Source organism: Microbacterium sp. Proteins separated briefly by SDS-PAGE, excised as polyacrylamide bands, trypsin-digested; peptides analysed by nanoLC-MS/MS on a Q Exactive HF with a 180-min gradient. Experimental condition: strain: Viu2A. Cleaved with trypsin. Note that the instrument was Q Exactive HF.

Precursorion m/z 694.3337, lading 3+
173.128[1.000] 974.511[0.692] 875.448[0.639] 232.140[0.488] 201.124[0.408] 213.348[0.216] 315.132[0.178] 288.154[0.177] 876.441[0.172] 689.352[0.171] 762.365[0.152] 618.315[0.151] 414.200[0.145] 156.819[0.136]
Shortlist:
1) SLSADGEGRFDSAVASLADGR	0.90
Elemental formula: C85H137N27O34; Theoretical neutral mass: 2079.9821 Da; Precursor neutral mass: 2079.979 Da; Residues whose order the peaks leave open: S1-L2, A4-V14, S16-D19, G20-R21
Peak identities:
- 173.128: a2
- 201.124: b2
- 232.140: y2
- 288.154: b3
- 618.315: y6
- 689.352: y7